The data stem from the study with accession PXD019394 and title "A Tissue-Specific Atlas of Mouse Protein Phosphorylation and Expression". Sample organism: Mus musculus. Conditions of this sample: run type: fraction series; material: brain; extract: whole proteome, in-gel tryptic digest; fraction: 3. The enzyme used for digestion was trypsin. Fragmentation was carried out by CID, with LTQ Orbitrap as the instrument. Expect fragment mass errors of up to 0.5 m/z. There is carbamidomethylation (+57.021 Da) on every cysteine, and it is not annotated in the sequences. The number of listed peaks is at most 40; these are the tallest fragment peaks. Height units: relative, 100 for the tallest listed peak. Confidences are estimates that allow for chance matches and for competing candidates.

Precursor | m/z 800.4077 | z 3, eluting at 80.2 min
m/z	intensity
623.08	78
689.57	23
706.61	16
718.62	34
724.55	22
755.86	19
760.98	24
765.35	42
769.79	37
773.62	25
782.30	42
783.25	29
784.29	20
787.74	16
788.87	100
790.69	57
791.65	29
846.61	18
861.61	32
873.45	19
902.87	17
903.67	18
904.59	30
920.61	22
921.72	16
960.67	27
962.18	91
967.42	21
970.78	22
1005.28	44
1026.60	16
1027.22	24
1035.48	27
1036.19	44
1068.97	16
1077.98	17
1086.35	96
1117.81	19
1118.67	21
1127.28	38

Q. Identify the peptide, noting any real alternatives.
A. DLTFDGTFEHLYVATQTTLVK
Match probability: 0.99

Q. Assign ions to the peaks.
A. 1086.35 y19++, 962.18 y17++, 790.69 y7, 1127.28 b20++, 769.79 b13++, 861.61 y8, 904.59 y16++, 791.65 y7 isotope, 960.67 y9, 773.62 y7-NH3, 760.98 b13-H2O++, 689.57 y6, 970.78 b17++, 1026.60 b9

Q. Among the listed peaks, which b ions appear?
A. b9, b13, b17 and b20.

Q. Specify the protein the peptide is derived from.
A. Plexin-B1 (Plxnb1, Q8CJH3), residues 456 to 476.

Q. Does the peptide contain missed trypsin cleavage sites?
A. No, none.

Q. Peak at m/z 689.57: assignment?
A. The annotation at m/z 689.57 is y6, which stands for the last 6 residues (QTTLVK), charge 1+.